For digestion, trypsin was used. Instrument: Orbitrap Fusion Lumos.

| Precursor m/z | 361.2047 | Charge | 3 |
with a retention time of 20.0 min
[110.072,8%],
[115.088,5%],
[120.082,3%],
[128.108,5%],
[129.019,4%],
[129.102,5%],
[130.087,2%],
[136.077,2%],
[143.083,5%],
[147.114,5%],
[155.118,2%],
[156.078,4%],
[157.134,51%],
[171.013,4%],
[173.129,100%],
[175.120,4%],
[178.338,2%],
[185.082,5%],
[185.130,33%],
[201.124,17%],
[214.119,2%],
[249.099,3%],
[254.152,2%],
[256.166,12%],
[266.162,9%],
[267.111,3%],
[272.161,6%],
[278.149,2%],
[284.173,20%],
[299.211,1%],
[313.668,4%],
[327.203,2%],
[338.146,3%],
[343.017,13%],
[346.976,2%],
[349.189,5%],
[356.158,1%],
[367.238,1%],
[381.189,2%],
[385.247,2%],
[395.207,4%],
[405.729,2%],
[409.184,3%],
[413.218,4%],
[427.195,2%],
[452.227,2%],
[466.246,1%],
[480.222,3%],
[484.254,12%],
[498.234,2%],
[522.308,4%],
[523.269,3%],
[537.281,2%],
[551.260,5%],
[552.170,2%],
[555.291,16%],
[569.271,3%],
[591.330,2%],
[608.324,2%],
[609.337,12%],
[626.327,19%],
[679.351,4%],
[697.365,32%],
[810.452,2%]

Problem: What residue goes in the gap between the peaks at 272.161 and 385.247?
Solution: Gap 113.086: leucine or isoleucine (L/I), residue mass 113.084.

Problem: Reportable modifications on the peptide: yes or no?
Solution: None to report.

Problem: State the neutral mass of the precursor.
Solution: Multiplying (m/z − 1.00728) by 3 gives a neutral mass of 1080.592 Da.

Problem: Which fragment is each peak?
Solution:
m/z 147.11: y1 +K
m/z 284.17: y2 +H
m/z 413.22: y3 +E
m/z 484.25: y4 +A
m/z 555.29: y5 +A
m/z 278.15: y5^2
m/z 626.33: y6 +A
m/z 313.67: y6^2
m/z 697.37: y7 +A
m/z 349.19: y7^2
m/z 810.45: y8 +L
m/z 405.73: y8^2
m/z 201.12: b2 +SL
m/z 272.16: b3 +A
m/z 385.25: b4 +L
m/z 129.10: y1-18
m/z 130.09: y1-17
m/z 266.16: y2-18
m/z 395.21: y3-18
m/z 466.25: y4-18
m/z 537.28: y5-18
m/z 608.32: y6-18
m/z 679.35: y7-18
m/z 254.15: b3-18
m/z 367.24: b4-18
m/z 173.13: a2
m/z 115.09: internal AA-28
m/z 143.08: internal AA
m/z 157.13: internal LA-28
m/z 185.13: internal LA
m/z 214.12: internal AAA
m/z 249.10: internal EH-18
m/z 256.17: internal ALA
m/z 267.11: internal EH
m/z 327.20: internal ALAA
m/z 338.15: internal AEH
m/z 409.18: internal AAEH
m/z 110.07: Imm-H

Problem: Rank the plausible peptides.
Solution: SLALAAAAEHK
Estimated probability: 0.99